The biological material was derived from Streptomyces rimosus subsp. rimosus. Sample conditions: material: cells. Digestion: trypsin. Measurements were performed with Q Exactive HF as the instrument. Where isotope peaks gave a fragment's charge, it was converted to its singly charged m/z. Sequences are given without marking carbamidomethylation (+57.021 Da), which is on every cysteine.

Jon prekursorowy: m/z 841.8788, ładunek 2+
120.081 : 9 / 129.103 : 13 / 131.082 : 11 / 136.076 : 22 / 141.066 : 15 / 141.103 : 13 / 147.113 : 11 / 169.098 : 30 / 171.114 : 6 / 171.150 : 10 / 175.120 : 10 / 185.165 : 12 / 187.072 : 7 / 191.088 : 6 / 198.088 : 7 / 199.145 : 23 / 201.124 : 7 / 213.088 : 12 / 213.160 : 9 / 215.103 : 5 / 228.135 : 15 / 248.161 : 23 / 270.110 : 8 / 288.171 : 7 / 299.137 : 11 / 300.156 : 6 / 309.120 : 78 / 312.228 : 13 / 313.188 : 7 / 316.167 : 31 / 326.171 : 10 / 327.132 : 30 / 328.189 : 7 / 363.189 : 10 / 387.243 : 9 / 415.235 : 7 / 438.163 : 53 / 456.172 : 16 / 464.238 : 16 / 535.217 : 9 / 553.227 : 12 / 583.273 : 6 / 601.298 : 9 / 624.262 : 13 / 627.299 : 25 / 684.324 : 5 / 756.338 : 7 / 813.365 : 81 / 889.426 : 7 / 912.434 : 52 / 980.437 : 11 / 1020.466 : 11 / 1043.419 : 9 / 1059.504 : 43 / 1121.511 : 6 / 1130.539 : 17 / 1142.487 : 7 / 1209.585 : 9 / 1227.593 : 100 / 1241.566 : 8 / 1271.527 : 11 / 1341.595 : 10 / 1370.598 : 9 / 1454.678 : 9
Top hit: [Gln->pyro-Glu]-QGGTEPAFVGEYTDTK
Conf.: secure, 99%
Mods: cyclisation to pyroglutamate on the N-terminus | Chemical formula: C74H107N17O28 | Theoretical neutral mass: 1681.7471 Da | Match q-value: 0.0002 | Protein match: peptide-methionine (R)-S-oxide reductase (msrB, A0ABY3Z119) | Species: Streptomyces rimosus | Observed mass: 1681.743 Da | Stretches of unproven order: Q1-T4
Explained peaks:
120.081 : 9 <immonium F> / 129.103 : 13 <y1-H2O> / 131.082 : 11 <unassigned> / 136.076 : 22 <immonium Y> / 141.066 : 15 <a2> / 141.103 : 13 <internal PA-CO> / 147.113 : 11 <y1> / 169.098 : 30 <internal PA> / 171.114 : 6 <unassigned> / 171.150 : 10 <unassigned> / 175.120 : 10 <unassigned> / 185.165 : 12 <unassigned> / 187.072 : 7 <internal GE> / 191.088 : 6 <unassigned> / 198.088 : 7 <a3> / 199.145 : 23 <unassigned> / 201.124 : 7 <unassigned> / 213.088 : 12 <unassigned> / 213.160 : 9 <unassigned> / 215.103 : 5 <unassigned> / 228.135 : 15 <unassigned> / 248.161 : 23 <y2> / 270.110 : 8 <unassigned> / 288.171 : 7 <unassigned> / 299.137 : 11 <a4> / 300.156 : 6 <unassigned> / 309.120 : 78 <b4-H2O> / 312.228 : 13 <unassigned> / 313.188 : 7 <unassigned> / 316.167 : 31 <internal PAF> / 326.171 : 10 <unassigned> / 327.132 : 30 <b4> / 328.189 : 7 <unassigned> / 363.189 : 10 <y3> / 387.243 : 9 <unassigned> / 415.235 : 7 <internal PAFV> / 438.163 : 53 <b5-H2O> / 456.172 : 16 <b5> / 464.238 : 16 <y4> / 535.217 : 9 <b6-H2O> / 553.227 : 12 <b6> / 583.273 : 6 <unassigned> / 601.298 : 9 <internal PAFVGE> / 624.262 : 13 <b7> / 627.299 : 25 <y5> / 684.324 : 5 <unassigned> / 756.338 : 7 <y6> / 813.365 : 81 <y7> / 889.426 : 7 <unassigned> / 912.434 : 52 <y8> / 980.437 : 11 <unassigned> / 1020.466 : 11 <unassigned> / 1043.419 : 9 <unassigned> / 1059.504 : 43 <y9> / 1121.511 : 6 <unassigned> / 1130.539 : 17 <y10> / 1142.487 : 7 <unassigned> / 1209.585 : 9 <y11-H2O> / 1227.593 : 100 <y11> / 1241.566 : 8 <unassigned> / 1271.527 : 11 <unassigned> / 1341.595 : 10 <unassigned> / 1370.598 : 9 <unassigned> / 1454.678 : 9 <unassigned>